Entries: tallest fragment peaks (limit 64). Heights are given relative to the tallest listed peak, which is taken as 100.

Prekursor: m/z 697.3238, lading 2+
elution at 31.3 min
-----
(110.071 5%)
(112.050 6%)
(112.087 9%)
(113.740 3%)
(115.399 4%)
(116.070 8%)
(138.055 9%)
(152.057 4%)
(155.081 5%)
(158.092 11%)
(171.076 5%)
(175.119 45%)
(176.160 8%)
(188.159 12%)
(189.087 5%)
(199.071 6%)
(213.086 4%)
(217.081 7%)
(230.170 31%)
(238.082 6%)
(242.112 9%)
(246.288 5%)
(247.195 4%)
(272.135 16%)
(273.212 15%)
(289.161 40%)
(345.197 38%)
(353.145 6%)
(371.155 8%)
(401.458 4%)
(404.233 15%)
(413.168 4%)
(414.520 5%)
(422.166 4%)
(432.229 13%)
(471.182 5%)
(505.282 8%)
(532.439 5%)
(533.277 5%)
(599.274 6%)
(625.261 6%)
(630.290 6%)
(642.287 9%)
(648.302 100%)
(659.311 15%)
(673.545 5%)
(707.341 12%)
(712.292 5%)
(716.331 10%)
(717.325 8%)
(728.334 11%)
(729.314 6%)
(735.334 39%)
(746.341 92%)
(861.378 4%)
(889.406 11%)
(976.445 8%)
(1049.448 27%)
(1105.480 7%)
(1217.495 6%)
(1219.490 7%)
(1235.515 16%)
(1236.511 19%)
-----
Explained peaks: 175.119 is y(1) +R, 289.161 is y(2) +N, 659.311 is y(6), 746.341 is y(7) +S, 1049.448 is y(10) +STD, 345.197 is b(1) +(+229.16)-D, 432.229 is b(2) +S, 533.277 is b(3) +T, 648.302 is b(4) +D, 735.334 is b(5) +S, 889.406 is b(7) +PG, 976.445 is b(8) +S, 1105.480 is b(9) +E, 158.092 is y(1)-NH3, 272.135 is y(2)-NH3, 642.287 is y(6)-NH3, 728.334 is y(7)-H2O, 729.314 is y(7)-NH3, 630.290 is b(4)-H2O, 717.325 is b(5)-H2O, 404.233 is a(2), 505.282 is a(3), 707.341 is a(5), 155.081 is int(PG), 171.076 is int(ST-H2O), 189.087 is int(ST), 199.071 is int(TD-H2O), 217.081 is int(TD), 242.112 is int(SPG), 371.155 is int(PGSE), 112.087 is R-NH3 immonium, 230.170 is intact tag
Peptide: (+229.16)-DSTDSPGSENR
ID confidence: 0.99
PTMs: a TMT 6/10/11-plex tag on the N-terminus; Chemical formula: C51[13C]4H89N16[15N]O25; Calculated mass: 1392.6320 Da; Share of listed intensity explained: 75%; Cleavages seen: 9 of 10; Protein: E3 ubiquitin-protein ligase MYCBP2 (MYCBP2, O75592); Observed mass: 1392.633 Da

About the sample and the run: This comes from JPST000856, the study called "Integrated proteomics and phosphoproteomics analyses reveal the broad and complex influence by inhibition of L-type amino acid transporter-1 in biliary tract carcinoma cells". The biological material was derived from Homo sapiens. Sample details: strain: KKU-100; material: biliary tract cancer cells; extract: whole proteome. For digestion, trypsin was used. MS used: Q Exactive.